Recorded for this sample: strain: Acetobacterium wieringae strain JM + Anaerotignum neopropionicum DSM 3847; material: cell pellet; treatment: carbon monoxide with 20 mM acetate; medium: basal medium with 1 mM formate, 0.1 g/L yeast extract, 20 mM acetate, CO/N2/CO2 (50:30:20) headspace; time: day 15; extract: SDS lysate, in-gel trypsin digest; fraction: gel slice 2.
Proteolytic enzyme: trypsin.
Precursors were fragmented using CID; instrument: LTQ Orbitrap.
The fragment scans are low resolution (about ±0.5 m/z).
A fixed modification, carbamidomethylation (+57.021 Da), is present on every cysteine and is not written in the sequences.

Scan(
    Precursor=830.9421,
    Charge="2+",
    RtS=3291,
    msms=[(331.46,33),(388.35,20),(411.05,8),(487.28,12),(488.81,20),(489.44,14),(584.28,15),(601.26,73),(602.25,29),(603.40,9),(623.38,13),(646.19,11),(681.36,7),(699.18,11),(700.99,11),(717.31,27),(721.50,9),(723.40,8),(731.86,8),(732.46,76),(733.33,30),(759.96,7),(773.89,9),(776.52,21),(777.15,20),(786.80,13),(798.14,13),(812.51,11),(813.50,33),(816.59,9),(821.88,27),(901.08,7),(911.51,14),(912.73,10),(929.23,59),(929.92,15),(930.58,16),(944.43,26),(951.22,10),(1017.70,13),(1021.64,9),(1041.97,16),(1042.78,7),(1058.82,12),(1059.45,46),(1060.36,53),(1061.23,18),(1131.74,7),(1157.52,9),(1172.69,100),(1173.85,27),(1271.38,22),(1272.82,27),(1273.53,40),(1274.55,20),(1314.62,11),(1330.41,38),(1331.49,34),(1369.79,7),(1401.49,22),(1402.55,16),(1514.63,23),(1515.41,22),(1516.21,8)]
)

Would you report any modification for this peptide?
No, none to report.

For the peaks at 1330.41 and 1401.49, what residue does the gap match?
Peak-to-peak difference 71.08; matches alanine (A), residue mass 71.04.

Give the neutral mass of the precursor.
The neutral mass is 1659.870 Da, from (m/z − 1.00728) × 2.

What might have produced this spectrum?
AGCTVLDLVMNVGALK, 99%

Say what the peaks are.
388.35 is y4 | 487.28 is y5 | 601.26 is y6 | 732.46 is y7 | 944.43 is y9 | 1059.45 is y10 | 1172.69 is y11 | 1271.38 is y12 | 717.31 is b7 | 929.23 is b9 | 1060.36 is b10 | 1273.53 is b12 | 1330.41 is b13 | 1401.49 is b14 | 1514.63 is b15 | 699.18 is b7-H2O | 1157.52 is b11-NH3 | 584.28 is b6-H2O or y6-NH3 | 821.88 is prec-H2O 2+ | 733.33 is y7 iso1 | 1061.23 is b10 iso1 | 1173.85 is y11 iso1 | 1274.55 is b12 iso1 | 1331.49 is b13 iso1 | 1402.55 is b14 iso1

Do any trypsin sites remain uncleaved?
It has none.

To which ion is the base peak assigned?
That's y11 at m/z 1172.69, in other words the last 11 residues (LDLVMNVGALK), charge 1+.

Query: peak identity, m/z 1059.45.
The ion observed at m/z 1059.45 is y10. It represents the last 10 residues (DLVMNVGALK), charge 1+.

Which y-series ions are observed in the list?
y4, y5, y6, y7, y9, y10, y11 and y12.